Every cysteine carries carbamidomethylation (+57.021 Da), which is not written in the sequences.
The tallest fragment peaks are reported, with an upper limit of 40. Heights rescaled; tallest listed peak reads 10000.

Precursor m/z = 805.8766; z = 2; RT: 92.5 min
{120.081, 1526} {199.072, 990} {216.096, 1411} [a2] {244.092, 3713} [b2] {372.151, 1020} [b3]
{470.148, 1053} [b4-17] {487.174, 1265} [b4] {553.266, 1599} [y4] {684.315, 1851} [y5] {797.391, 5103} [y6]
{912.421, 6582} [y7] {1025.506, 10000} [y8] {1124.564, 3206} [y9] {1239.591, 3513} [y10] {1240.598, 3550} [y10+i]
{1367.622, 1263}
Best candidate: NEQDVLDLMNYTR - high
Molecular formula: C67H107N19O25S; Calculated monoisotopic mass: 1609.7406 Da; Precursor mass error: -1.2 ppm; Backbone bonds with an ion: 8 of 12; Measured neutral mass: 1609.739 Da; Order not shown by the fragments: N1-E2, N10-R13

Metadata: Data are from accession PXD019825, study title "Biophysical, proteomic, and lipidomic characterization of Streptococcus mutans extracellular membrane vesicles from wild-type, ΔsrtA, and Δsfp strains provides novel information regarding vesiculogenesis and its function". Biological source: Streptococcus mutans serotype C. Conditions of this sample: material: cytoplasmic membrane; medium: Terleckyj defined medium; genotype: sfp deletion. Proteolysis was carried out with trypsin. Mass spectrometer: Q Exactive HF.